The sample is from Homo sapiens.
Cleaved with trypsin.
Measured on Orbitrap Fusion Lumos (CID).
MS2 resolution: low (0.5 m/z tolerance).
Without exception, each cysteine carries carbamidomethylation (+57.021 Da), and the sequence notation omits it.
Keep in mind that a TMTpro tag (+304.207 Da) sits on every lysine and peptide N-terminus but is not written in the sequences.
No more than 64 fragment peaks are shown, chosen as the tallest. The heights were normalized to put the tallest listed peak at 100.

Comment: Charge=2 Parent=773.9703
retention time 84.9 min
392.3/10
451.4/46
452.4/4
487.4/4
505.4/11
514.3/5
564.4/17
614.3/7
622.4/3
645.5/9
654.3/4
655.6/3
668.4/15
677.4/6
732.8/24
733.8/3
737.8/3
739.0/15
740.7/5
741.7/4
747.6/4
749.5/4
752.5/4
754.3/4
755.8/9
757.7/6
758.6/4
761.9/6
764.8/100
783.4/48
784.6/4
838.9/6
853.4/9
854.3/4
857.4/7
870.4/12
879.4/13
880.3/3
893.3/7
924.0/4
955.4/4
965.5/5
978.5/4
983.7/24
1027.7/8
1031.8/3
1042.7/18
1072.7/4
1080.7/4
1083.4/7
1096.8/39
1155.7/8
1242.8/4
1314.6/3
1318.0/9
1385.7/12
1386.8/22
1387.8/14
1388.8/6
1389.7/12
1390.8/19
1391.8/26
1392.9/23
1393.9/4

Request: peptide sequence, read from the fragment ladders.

The neutral mass of the precursor (m/z 773.9703, 2+) is 1545.926 Da.

y ladder, read from the C-terminal end, beginning with water plus a proton (19.018):
y1 451.4: +432.4 = K(+304.21)
y2 564.4: +113.0 = L/I
y3 677.4: +113.0 = L/I
y5 879.4: +202.0 = a gap, perhaps A + M, or D + S, or T + T
y6 1042.7: +163.3 = Y
y7 1155.7: +113.0 = L/I
The last y ion falls 391.2 short of MH+, which corresponds to S with the terminal +304.21

Stepping through the b ions from the N-terminus, beginning from a proton (1.007):
b1 392.3: +391.3 = S with the terminal +304.21
b2 505.4: +113.1 = L/I
b3 668.4: +163.0 = Y
b4 783.4: +115.0 = D
b5 870.4: +87.0 = S
b6 983.7: +113.3 = L/I
b7 1096.8: +113.1 = L/I
Mass difference, last b ion to MH+ minus H2O: 432.1 = K(+304.21)

Peptide matched to the spectrum: SLYDSLIK, computed mass 1545.926 Da. Note that the steps do not separate L from I.

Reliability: near certain, 99%
Peak labels: 783.4 is b4, 451.4 is y1, 1096.8 is b7, 983.7 is b6, 1042.7 is y6, 564.4 is y2, 668.4 is b3, 879.4 is y5, 870.4 is b5, 505.4 is b2, 392.3 is b1, 1155.7 is y7, 677.4 is y3, 965.5 is b6-18, 784.6 is b4 M+1, 452.4 is y1 M+1, 747.6 is y4-17, 487.4 is b2-18, 880.3 is y5 M+1